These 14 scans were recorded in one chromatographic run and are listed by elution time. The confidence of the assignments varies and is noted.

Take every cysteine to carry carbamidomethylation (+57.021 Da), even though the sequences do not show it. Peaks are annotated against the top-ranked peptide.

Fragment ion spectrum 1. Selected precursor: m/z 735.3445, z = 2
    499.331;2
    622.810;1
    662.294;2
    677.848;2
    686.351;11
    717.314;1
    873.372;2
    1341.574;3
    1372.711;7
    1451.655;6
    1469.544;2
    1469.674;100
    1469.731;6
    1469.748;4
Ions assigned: 499.331 is y4 | 717.314 is b6 | 662.294 is b11^2 | 873.372 is b8-98 | 686.351 is p-98^2 | 1469.674 is p
Call: RNTEESSS[Phospho]PVRK
ID confidence: 70%
Other contenders: RNTEESS[Phospho]SPVRK - 15%
These differ only in where the modification sits.
Protein: Zinc finger CCCH domain-containing protein 13 (ZC3H13, Q5T200)
Protein positions: 103-114
Protein's organism: Homo sapiens

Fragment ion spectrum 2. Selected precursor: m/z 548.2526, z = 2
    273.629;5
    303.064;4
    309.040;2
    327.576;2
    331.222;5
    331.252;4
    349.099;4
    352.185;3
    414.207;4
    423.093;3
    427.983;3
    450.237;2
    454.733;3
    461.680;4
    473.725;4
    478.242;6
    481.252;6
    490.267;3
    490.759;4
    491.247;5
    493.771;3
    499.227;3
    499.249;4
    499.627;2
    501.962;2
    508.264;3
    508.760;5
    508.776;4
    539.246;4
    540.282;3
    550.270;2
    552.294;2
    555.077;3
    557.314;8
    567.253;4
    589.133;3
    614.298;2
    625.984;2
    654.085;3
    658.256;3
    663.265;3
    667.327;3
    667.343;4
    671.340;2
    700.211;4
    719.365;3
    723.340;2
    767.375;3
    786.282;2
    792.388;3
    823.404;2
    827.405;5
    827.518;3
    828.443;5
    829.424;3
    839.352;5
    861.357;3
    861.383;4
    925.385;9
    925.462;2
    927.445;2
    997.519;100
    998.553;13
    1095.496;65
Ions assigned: 331.222 is y2 | 557.314 is y4 | 925.385 is y8 | 540.282 is y4-17 | 827.405 is y8-98 | 414.207 is y8-98^2 | 823.404 is b9-98 | 539.246 is p-18^2 | 1095.496 is p
Call: AVSGGS[Phospho]PERR
ID confidence: 75%
Other contenders: AVS[Phospho]GGSPERR - 15%
These differ only in where the modification sits.
Protein: Coiled-coil domain-containing protein 120 (CCDC120, Q96HB5)
Protein positions: 251-260
Protein's organism: Homo sapiens

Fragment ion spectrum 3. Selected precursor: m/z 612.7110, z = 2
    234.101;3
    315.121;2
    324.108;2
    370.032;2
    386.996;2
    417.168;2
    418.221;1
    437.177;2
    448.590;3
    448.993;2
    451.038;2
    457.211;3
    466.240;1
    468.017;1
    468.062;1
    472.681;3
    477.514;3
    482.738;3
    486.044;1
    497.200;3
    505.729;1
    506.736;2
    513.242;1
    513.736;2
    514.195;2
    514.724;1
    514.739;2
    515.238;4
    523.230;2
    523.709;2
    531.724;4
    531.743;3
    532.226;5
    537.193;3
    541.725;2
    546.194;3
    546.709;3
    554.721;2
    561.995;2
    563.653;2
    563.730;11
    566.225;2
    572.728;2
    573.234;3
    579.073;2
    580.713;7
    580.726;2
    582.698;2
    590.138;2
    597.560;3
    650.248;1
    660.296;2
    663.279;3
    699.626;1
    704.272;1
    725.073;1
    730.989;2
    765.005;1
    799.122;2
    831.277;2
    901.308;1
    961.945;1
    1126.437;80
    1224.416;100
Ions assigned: 437.177 is y3 | 566.225 is y4 | 663.279 is y5 | 901.308 is y7 | 324.108 is b2 | 472.681 is b7^2 | 546.194 is b8^2 | 497.200 is b8-98^2 | 537.193 is b8-18^2 | 563.730 is p-98^2 | 580.713 is p-64^2 | 1224.416 is p
Call: RS[Phospho]AS[Phospho]PERM[Oxidation]D
ID confidence: 90%
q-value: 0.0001
Protein: Serine/arginine-rich splicing factor 7 (SRSF7, Q16629)
Protein positions: 230-238
Protein's organism: Homo sapiens
Residues whose order the peaks leave open: R1-S2, A3-S4

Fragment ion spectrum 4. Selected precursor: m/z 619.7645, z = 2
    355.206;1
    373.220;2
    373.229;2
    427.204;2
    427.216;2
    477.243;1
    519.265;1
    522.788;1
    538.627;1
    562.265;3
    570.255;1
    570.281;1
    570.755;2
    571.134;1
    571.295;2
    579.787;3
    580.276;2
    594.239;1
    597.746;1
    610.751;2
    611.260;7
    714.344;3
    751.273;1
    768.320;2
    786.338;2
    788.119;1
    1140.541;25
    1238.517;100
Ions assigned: 373.220 is y3 | 714.344 is y6 | 751.273 is b7 | 355.206 is y3-18 | 427.204 is b5-98 | 768.320 is b8-98 | 610.751 is p-18^2 | 611.260 is p-17^2 | 1238.517 is p
Call: RGSGS[Phospho]PEDTPR
ID confidence: 75%
Other contenders: RGS[Phospho]GSPEDTPR - 15%
These differ only in where the modification sits.
Protein: Dedicator of cytokinesis protein 6 (DOCK6, Q96HP0)
Protein positions: 174-184
Protein's organism: Homo sapiens

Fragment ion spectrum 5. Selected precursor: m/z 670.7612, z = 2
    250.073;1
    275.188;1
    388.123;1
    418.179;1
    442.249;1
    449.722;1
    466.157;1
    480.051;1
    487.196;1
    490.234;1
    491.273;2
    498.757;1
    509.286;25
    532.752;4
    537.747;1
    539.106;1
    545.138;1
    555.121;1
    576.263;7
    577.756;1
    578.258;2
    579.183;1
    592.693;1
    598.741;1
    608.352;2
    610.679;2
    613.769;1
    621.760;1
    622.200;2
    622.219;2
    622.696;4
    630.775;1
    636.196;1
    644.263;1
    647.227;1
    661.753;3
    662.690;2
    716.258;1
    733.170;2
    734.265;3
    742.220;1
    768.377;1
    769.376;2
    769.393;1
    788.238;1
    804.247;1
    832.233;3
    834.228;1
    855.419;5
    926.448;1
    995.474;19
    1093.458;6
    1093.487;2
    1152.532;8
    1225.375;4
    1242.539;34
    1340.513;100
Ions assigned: 509.286 is y5 | 608.352 is y6 | 768.377 is y7 | 855.419 is y8 | 926.448 is y9 | 1093.458 is y10 | 733.170 is b6 | 832.233 is b7 | 995.474 is y10-98 | 578.258 is y11-98^2 | 388.123 is b4-98 | 555.121 is b5-18 | 734.265 is b7-98 | 804.247 is a7 | 621.760 is p-98^2 | 661.753 is p-18^2 | 1340.513 is p | 418.179 is ASCV internal
Call: SCS[Phospho]ASCVPHGAK
ID confidence: 98%
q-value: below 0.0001
Protein: Tyrosine-protein kinase ABL1 (ABL1, P00519)
Protein positions: 716-727
Protein's organism: Homo sapiens
Residues whose order the peaks leave open: S1-C2, P8-K12

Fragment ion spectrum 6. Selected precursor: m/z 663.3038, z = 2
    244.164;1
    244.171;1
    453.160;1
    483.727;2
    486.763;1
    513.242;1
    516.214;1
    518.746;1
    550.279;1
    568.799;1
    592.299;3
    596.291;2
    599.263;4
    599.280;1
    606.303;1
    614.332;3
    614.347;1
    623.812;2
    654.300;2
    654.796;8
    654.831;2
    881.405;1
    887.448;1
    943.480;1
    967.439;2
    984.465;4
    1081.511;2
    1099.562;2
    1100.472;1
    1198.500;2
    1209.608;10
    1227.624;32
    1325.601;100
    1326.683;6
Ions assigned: 244.164 is y2 | 1100.472 is y10 | 599.263 is y11^2 | 984.465 is b10-98 | 1081.511 is b11-98 | 654.300 is p-18^2 | 654.796 is p-17^2 | 1325.601 is p
Call: KPSDSTDLAS[Phospho]PK
ID confidence: 35%
Other contenders: KPS[Phospho]DSTDLASPK - 20%; KPSDS[Phospho]TDLASPK - 20%; KPSDST[Phospho]DLASPK - 10%
These differ only in where the modification sits.
Protein: Transcription factor E2F7 (E2F7, Q96AV8)
Protein positions: 629-640
Protein's organism: Homo sapiens

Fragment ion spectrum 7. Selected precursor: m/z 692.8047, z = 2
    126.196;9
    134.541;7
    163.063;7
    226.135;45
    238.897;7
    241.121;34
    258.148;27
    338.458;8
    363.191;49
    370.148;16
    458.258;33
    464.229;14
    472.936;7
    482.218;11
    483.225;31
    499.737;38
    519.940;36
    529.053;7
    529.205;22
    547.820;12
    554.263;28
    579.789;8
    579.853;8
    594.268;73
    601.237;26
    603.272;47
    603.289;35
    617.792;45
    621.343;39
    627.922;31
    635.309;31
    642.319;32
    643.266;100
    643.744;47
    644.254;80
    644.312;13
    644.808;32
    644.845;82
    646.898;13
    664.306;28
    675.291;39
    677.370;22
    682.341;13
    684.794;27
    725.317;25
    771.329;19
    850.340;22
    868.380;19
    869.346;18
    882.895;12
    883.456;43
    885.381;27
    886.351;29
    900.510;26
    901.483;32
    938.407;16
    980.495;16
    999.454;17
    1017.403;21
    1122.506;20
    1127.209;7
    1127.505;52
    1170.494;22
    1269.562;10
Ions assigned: 363.191 is y3 | 643.266 is y5 | 771.329 is y6 | 885.381 is y7 | 499.737 is y8^2 | 1127.505 is y9 | 258.148 is y2-18 | 458.258 is y4-18 | 725.317 is b6-17
Call: EQELNQS[Phospho]ISEK
ID confidence: 70%
Other contenders: EQELNQSIS[Phospho]EK - 25%
These differ only in where the modification sits.
Protein: Thyroid receptor-interacting protein 11 (TRIP11, Q15643)
Protein positions: 480-490
Protein's organism: Homo sapiens

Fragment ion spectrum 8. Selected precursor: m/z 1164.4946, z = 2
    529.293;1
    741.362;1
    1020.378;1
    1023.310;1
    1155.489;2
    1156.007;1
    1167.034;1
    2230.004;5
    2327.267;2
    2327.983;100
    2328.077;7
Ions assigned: 529.293 is b6 | 1155.489 is p-18^2 | 2327.983 is p
Call: VSTLAGPSSDDENEEES[Phospho]KPEK
ID confidence: 25%
Other contenders: VSTLAGPSS[Phospho]DDENEEESKPEK - 15%; VSTLAGPS[Phospho]SDDENEEESKPEK - 15%
These differ only in where the modification sits.

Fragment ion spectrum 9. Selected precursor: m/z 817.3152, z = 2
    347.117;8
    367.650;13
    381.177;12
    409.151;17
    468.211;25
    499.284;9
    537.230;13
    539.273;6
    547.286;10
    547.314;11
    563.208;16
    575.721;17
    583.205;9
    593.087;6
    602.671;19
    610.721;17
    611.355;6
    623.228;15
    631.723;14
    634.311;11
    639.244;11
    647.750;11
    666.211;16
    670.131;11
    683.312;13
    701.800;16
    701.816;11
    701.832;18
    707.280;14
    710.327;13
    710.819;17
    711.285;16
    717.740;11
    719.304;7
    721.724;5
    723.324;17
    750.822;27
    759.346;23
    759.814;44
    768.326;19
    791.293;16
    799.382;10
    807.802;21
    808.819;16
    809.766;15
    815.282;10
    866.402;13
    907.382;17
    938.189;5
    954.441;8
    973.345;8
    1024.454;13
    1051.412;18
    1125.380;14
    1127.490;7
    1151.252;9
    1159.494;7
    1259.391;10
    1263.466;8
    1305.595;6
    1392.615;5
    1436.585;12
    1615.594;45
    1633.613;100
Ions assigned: 547.286 is y5 | 634.311 is y6 | 1051.412 is y9 | 409.151 is b3 | 1259.391 is b11 | 866.402 is y8-98 | 1127.490 is y11-98 | 647.750 is y12-98^2 | 768.326 is p-98^2 | 1633.613 is p
Call: QLS[Phospho]SSSS[Phospho]YSGDISR
ID confidence: 55%
Other contenders: QLS[Phospho]SSSSYS[Phospho]GDISR - 10%; QLSS[Phospho]SSS[Phospho]YSGDISR - 10%; QLSSS[Phospho]SS[Phospho]YSGDISR - 5%
These differ only in where the modification sits.

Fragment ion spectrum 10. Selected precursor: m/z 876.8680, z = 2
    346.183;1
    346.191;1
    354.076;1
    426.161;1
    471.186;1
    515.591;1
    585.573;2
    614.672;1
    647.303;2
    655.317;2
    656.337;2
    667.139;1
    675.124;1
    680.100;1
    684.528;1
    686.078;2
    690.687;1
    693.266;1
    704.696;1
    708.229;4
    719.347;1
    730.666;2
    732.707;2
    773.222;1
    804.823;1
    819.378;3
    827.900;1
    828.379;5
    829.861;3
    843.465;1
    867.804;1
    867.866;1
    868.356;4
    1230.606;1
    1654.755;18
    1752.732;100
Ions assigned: 346.183 is y3 | 647.303 is y6 | 1230.606 is y13-98 | 867.866 is p-18^2 | 868.356 is p-17^2 | 1752.732 is p
Call: S[Phospho]RTASLTS[Phospho]AASVDGNR
ID confidence: 15%
Other contenders: S[Phospho]RTAS[Phospho]LTSAASVDGNR - 10%; S[Phospho]RTASLT[Phospho]SAASVDGNR - 5%; S[Phospho]RTASLTSAAS[Phospho]VDGNR - 5%
These differ only in where the modification sits.

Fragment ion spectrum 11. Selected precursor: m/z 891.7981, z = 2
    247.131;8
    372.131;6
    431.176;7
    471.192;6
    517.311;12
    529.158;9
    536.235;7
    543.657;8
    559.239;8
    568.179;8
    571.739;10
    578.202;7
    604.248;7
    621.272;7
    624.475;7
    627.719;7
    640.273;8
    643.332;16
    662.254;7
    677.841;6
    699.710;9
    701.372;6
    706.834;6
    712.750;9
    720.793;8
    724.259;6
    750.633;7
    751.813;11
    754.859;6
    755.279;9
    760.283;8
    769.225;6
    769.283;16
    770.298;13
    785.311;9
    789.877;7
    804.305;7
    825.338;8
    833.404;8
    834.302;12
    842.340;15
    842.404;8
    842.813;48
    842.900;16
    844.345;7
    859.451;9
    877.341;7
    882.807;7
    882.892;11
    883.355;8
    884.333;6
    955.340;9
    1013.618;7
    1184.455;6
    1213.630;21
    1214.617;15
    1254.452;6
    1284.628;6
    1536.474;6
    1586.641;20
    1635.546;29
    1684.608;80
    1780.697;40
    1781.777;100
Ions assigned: 247.131 is y2 | 529.158 is y4 | 1254.452 is b11 | 1536.474 is b13 | 1635.546 is b14 | 431.176 is y4-98 | 769.283 is b14-98^2 | 842.813 is p-98^2 | 882.807 is p-18^2
Call: GSNYHLS[Phospho]DNDAS[Phospho]DVE
ID confidence: 55%

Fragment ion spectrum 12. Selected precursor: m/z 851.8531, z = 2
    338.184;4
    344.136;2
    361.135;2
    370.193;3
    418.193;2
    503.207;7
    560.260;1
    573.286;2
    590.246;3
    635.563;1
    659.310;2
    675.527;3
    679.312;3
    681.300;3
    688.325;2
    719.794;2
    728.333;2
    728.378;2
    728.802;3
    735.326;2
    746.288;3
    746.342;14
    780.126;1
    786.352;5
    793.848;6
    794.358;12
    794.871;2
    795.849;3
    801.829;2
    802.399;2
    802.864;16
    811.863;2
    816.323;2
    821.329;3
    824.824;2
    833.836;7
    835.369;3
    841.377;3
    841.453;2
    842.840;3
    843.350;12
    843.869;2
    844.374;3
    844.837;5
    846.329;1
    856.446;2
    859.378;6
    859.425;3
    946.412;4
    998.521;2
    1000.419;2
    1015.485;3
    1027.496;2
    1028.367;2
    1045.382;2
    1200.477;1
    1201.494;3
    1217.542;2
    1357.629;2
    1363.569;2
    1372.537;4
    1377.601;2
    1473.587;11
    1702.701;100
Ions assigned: 338.184 is y2 | 659.310 is y5 | 746.342 is y6 | 859.425 is y7 | 1200.477 is y10 | 1372.537 is y12 | 1473.587 is y13 | 503.207 is b5 | 590.246 is b6 | 728.333 is y6-18 | 1015.485 is y9-98 | 1217.542 is y11-98 | 746.288 is b8-98 | 859.378 is b9-98 | 946.412 is b10-98 | 802.864 is p-98^2 | 842.840 is p-18^2 | 361.135 is TGDS internal
Call: TQTGDSS[Phospho]SISSFSYR
ID confidence: 60%
Other contenders: TQTGDSSS[Phospho]ISSFSYR - 30%; TQTGDS[Phospho]SSISSFSYR - 5%
These differ only in where the modification sits.
Protein: GRIP1-associated protein 1 (GRIPAP1, Q4V328)
Protein positions: 659-673
Protein's organism: Homo sapiens

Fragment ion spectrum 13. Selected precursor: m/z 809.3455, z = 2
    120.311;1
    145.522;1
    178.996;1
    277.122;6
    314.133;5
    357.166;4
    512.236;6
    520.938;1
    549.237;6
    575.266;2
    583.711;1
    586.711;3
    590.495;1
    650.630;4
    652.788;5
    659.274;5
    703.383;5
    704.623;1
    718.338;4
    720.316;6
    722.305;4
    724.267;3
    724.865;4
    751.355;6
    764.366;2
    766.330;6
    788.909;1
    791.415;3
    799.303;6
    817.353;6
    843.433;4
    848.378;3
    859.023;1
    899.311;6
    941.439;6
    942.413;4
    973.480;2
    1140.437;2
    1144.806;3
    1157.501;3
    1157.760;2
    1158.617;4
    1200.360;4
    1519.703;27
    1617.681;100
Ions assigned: 703.383 is y6 | 941.439 is y8 | 1157.501 is y10 | 652.788 is y11^2 | 314.133 is b3 | 1140.437 is b10 | 843.433 is y8-98 | 659.274 is b6-18 | 817.353 is b8-98
Call: SPEFSEAS[Phospho]PQMSLK
ID confidence: 75%
Other contenders: SPEFS[Phospho]EASPQMSLK - 15%
These differ only in where the modification sits.
Protein: Serine/threonine-protein kinase Nek1 (NEK1, Q96PY6)
Protein positions: 874-887
Protein's organism: Homo sapiens

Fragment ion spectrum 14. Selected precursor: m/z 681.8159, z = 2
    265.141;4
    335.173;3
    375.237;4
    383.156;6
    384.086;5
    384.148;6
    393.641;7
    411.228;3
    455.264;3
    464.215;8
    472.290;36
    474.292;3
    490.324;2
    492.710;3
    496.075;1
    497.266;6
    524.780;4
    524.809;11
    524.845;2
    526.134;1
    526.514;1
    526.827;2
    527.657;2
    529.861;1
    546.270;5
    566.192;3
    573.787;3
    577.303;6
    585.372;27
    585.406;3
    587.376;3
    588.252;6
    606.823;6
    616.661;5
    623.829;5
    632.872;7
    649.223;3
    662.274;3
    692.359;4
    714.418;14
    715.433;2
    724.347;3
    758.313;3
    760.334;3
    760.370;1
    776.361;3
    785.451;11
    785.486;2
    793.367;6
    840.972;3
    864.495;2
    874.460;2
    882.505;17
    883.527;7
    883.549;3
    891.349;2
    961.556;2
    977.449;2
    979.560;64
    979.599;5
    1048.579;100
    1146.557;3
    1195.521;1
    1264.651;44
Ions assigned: 375.237 is y3 | 472.290 is y4 | 585.372 is y5 | 714.418 is y6 | 785.451 is y7 | 882.505 is y8 | 979.560 is y9 | 1146.557 is y10 | 573.787 is y10^2 | 384.086 is b3 | 649.223 is b6 | 891.349 is b8 | 455.264 is y4-17 | 864.495 is y8-18 | 961.556 is y9-18 | 1048.579 is y10-98 | 383.156 is b4-98 | 793.367 is b8-98 | 977.449 is b10-98
Call: SES[Phospho]PPAELPSLR
ID confidence: 99%
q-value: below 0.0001
Protein: E3 ubiquitin-protein ligase TRIP12 (TRIP12, Q14669)
Protein positions: 310-321
Protein's organism: Homo sapiens
Residues whose order the peaks leave open: S1-E2, S10-R12

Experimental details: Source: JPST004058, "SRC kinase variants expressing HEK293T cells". The sample material stems from Homo sapiens. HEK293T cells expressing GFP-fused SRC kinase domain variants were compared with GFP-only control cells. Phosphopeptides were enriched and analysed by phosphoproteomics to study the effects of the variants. Conditions of this sample: strain: HEK293T; material: cell lysate; extract: TiO2 phosphopeptide enrichment; genotype: GFP only (control). The proteins were cleaved with trypsin.